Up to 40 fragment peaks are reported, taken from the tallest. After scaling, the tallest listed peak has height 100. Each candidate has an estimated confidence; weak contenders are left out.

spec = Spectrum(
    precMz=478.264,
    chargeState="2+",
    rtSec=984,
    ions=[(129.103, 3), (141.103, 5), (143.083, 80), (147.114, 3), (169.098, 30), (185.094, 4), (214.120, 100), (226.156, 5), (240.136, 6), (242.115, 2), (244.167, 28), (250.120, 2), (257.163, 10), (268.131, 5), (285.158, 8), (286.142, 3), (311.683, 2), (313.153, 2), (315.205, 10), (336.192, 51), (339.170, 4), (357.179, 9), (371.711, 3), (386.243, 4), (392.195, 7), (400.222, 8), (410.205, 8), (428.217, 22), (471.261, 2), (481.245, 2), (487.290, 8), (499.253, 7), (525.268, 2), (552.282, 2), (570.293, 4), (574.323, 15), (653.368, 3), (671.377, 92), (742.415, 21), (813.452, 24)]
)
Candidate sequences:
1. AAAAPSTAAPK, 99%
Molecular formula: C41H70N12O14; Monoisotopic mass: 954.5134 Da; Intensity explained: 92%; Bonds covered: 9 of 10; Protein: 60S ribosomal protein L23a (LOC113507000, A0A7E5WZK0); Position in protein: 34-44; Measured neutral mass: 954.513 Da
Explained peaks: 129.103 (y1-H2O), 141.103 (int. AP-CO), 143.083 (b2), 147.114 (y1), 169.098 (int. AP), 185.094 (int. PS), 214.120 (b3), 226.156 (y2-H2O), 240.136 (int. AAP), 244.167 (y2), 257.163 (a4), 268.131 (int. PST-H2O), 285.158 (b4), 286.142 (int. PST), 315.205 (y3), 336.192 (y7 2+), 357.179 (int. APST), 371.711 (y8 2+), 386.243 (y4), 428.217 (int. PSTAA), 487.290 (y5), 525.268 (int. PSTAAP), 552.282 (b7-H2O), 570.293 (b7), 574.323 (y6), 653.368 (y7-H2O), 671.377 (y7), 742.415 (y8), 813.452 (y9)

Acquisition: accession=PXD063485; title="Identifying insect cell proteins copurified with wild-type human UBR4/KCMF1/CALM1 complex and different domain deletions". Taxon: Trichoplusia ni. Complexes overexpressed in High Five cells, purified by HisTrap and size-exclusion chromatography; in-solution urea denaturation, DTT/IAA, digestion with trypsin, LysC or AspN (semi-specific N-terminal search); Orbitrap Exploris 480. Sample conditions: strain: High Five cells; material: purified recombinant human UBR4/KCMF1/CALM1 complex with copurified insect proteins; extract: HisTrap affinity and size-exclusion purification. Proteolysis was carried out with trypsin. The fragmentation method was HCD, and the measurements were made on Orbitrap Exploris 480.